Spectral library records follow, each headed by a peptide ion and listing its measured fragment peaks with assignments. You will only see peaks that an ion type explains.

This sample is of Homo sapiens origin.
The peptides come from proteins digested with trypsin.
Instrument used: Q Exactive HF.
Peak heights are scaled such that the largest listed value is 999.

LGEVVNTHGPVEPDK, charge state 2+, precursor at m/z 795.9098
147.113 = 342 y1
159.077 = 42 internal-GE-CO
171.112 = 445 b2
185.091 = 45 internal-PD-CO
187.071 = 164 internal-GE
201.123 = 55 internal-EV-CO
213.087 = 106 internal-PD
229.118 = 49 internal-EV
244.129 = 52 y2-H2O
262.140 = 229 y2
272.159 = 56 a3
286.139 = 201 internal-GEV
300.155 = 918 b3
341.183 = 57 y3-H2O
359.192 = 999 y3
371.230 = 221 a4
385.208 = 53 internal-GEVV
399.223 = 271 b4
470.224 = 220 y4-H2O
488.236 = 58 y4
684.358 = 185 y6
741.375 = 420 y7
850.433 = 137 b8
878.434 = 253 y8
907.463 = 100 b9
979.476 = 172 y9
1093.524 = 359 y10
1192.589 = 342 y11
1232.627 = 308 b12
1291.653 = 40 y12
Probability correct: 99%

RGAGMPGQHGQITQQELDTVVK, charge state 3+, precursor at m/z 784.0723
147.113 = 422 y1
186.087 = 137 internal-GQ
195.088 = 208 internal-HG
201.123 = 550 internal-TV
229.118 = 432 internal-LD
246.180 = 582 y2
445.232 = 177 a5
446.293 = 337 y4
446.716 = 233 b9++
473.228 = 636 b5
475.223 = 279 b10++
539.253 = 641 b11++
595.792 = 194 b12++
627.303 = 208 b7
637.304 = 179 b13-H2O++
646.320 = 140 b13++
674.403 = 143 y6
710.342 = 194 b14++
727.368 = 324 a8
755.360 = 999 b8
803.449 = 136 y7
838.895 = 156 b16++
839.402 = 239 b16++ isotope
892.416 = 320 b9
931.493 = 199 y8
949.442 = 125 b10
952.950 = 163 b18++
994.467 = 159 b19-H2O++
1003.472 = 183 b19++
1059.557 = 141 y9
1160.612 = 572 y10
1190.570 = 143 b12
1273.704 = 239 y11
1458.765 = 212 y13
Probability correct: 99%

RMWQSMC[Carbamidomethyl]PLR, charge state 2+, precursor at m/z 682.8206
157.108 = 163 y1-H2O
158.092 = 198 y1-NH3
159.092 = 73 imm W
175.119 = 999 y1
288.202 = 491 y2
368.228 = 330 y3-NH3
763.358 = 136 y6
820.356 = 190 b6
980.387 = 265 b7
1077.505 = 325 y8
1162.528 = 240 a9
1190.526 = 173 b9
1208.543 = 292 y9
Probability correct: 99%

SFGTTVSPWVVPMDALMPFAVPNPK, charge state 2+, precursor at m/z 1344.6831
159.092 = 60 imm W
207.112 = 63 a2
212.103 = 53 internal-PN
226.154 = 51 y2-H2O
244.165 = 309 y2
256.145 = 73 internal-PW-CO
284.138 = 269 internal-PW
316.166 = 69 internal-PFA
344.127 = 79 internal-PMD
371.171 = 177 internal-SPW
375.162 = 67 b4-H2O
383.207 = 407 internal-PWV
415.163 = 67 internal-PMDA
415.233 = 108 internal-PFAV
438.234 = 59 y4-NH3
455.261 = 645 y4
470.239 = 197 internal-VSPW
476.213 = 94 b5-H2O
482.279 = 157 internal-PWVV
528.253 = 143 internal-PMDAL
554.330 = 119 y5
575.281 = 119 b6-H2O
625.367 = 87 y6
662.316 = 89 b7-H2O
680.320 = 59 b7
869.488 = 552 y8
945.444 = 75 b9-H2O
1000.525 = 122 y9
1044.515 = 79 b10-H2O
1062.515 = 55 b10
1113.606 = 52 y10
1161.592 = 48 b11
1184.652 = 126 y11
1527.772 = 999 y14
1626.841 = 300 y15
1725.912 = 106 y16
2009.039 = 275 y18
2096.086 = 95 y19
Probability correct: 99%